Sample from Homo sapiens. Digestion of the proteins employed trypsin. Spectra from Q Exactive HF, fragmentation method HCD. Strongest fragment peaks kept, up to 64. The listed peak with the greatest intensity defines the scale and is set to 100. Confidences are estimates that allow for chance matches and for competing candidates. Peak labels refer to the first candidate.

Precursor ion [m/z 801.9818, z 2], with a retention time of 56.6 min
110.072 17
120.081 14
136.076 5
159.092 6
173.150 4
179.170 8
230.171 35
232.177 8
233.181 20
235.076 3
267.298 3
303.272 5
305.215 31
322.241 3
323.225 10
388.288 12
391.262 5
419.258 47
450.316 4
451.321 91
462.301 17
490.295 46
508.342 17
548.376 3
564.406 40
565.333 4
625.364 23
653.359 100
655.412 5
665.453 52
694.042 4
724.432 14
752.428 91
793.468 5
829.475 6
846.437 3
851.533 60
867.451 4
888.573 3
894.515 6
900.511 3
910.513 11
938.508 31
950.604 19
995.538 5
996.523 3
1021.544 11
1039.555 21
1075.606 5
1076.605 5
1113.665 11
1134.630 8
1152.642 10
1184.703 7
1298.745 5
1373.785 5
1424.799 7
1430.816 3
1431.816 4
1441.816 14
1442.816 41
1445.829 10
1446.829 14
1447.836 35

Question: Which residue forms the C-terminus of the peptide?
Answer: Lysine, written K.

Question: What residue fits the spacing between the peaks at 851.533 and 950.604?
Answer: Between the peaks lies a gap of 99.071, matching valine (V), for which the residue mass is 99.068.

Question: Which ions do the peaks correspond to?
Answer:
653.359 b3
752.428 b4
451.321 y1
851.533 y4
665.453 y3
419.258 b1
490.295 b2
564.406 y2
938.508 b5
305.215 cleaved tag
625.364 a3
1039.555 b6
950.604 y5
462.301 a2
724.432 a4
1113.665 y6
910.513 a5
1021.544 b6-H2O
1152.642 b7
1134.630 b7-H2O
1184.703 y7
159.092 Imm-W
391.262 a1
793.468 prec-NH3 2+
136.076 Imm-Y

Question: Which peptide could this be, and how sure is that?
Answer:
* [+304.2071]-NAYVWTLK[+304.2071], probability 0.99

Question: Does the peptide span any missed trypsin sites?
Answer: No, none.